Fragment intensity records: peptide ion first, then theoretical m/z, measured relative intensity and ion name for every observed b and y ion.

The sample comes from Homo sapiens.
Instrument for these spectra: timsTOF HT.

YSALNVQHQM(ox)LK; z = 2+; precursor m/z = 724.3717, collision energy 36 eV
- 535.291 | 87.9 y4
- 672.350 | 58.6 y5
- 800.408 | 26.7 y6
- 899.477 | 50.0 y7
- 1013.520 | 100.0 y8

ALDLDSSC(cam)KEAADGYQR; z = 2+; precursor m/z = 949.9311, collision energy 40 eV
- 523.262 | 46.1 y4
- 528.266 | 100.0 b5
- 638.289 | 60.1 y5
- 1119.499 | 34.3 b10
- 1261.573 | 25.3 b12
- 1376.600 | 23.0 b13

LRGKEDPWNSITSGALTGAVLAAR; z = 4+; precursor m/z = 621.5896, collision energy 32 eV
- 430.277 | 62.0 y4
- 529.346 | 56.4 y5
- 592.296 | 100.0 b10++
- 600.383 | 55.2 y6
- 648.838 | 70.6 b11++
- 699.378 | 85.9 b6
- 758.452 | 27.0 y8
- 796.431 | 36.8 b7
- 806.908 | 23.9 b15++
- 863.450 | 51.5 b16++
- 1027.537 | 25.1 b20++

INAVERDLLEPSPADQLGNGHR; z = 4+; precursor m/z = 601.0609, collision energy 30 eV
- 532.765 | 67.7 y10++
- 540.264 | 56.7 y5
- 624.808 | 72.6 y12++
- 653.348 | 50.6 y6
- 781.406 | 54.2 y7
- 798.410 | 100.0 b7
- 874.944 | 77.4 b16++
- 896.433 | 28.7 y8
- 1064.523 | 21.3 y10
- 1153.621 | 25.6 b10
- 1248.608 | 56.1 y12

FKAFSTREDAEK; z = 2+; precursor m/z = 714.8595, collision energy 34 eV
- 276.171 | 97.0 b2
- 347.208 | 100.0 b3
- 1082.511 | 40.3 y9
- 1082.526 | 52.2 b9
- 1153.548 | 23.1 y10
- 1153.564 | 49.2 b10

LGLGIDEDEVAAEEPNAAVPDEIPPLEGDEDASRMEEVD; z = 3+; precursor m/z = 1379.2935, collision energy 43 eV
- 894.883 | 100.0 y16++
- 936.409 | 35.4 y8
- 1041.510 | 68.2 b10
- 1121.986 | 94.7 y20++
- 1171.521 | 67.2 y21++
- 1348.106 | 38.1 y25++
- 1441.669 | 50.4 b14
- 1691.707 | 58.4 y15

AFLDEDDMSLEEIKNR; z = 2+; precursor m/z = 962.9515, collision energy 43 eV
- 447.224 | 100.0 b4
- 659.383 | 84.5 y5
- 988.542 | 49.3 y8
- 1024.393 | 73.2 b9
- 1349.637 | 73.2 y11

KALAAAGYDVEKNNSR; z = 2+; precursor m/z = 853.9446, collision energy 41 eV
- 384.261 | 31.9 b4
- 455.298 | 75.3 b5
- 490.237 | 100.0 y4
- 526.335 | 58.7 b6
- 618.332 | 34.8 y5
- 747.374 | 55.1 y6
- 846.443 | 23.9 y7
- 861.446 | 52.2 b9
- 961.470 | 40.6 y8
- 1124.533 | 58.7 y9
- 1181.555 | 50.0 y10
- 1252.592 | 23.2 y11
- 1323.629 | 68.8 y12
- 1394.666 | 58.0 y13

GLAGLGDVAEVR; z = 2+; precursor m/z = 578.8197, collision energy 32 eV
- 274.187 | 100.0 y2
- 299.171 | 67.2 b4
- 474.267 | 43.3 y4
- 573.336 | 23.9 y5
- 683.372 | 62.2 b8
- 688.362 | 41.7 y6
- 745.384 | 26.7 y7
- 858.468 | 50.5 y8
- 915.489 | 47.2 y9
- 986.527 | 53.3 y10

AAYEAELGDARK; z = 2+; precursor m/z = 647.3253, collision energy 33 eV
- 435.187 | 92.0 b4
- 546.299 | 64.8 y5
- 635.267 | 51.1 b6
- 659.383 | 78.4 y6
- 788.426 | 100.0 y7
- 859.463 | 88.6 y8

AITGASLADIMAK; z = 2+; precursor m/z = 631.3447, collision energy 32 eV
- 349.190 | 72.1 y3
- 462.274 | 50.7 y4
- 577.301 | 80.0 y5
- 648.339 | 30.7 y6
- 761.423 | 51.4 y7
- 848.455 | 57.9 y8
- 919.492 | 100.0 y9
- 976.513 | 45.7 y10
- 1077.561 | 35.7 y11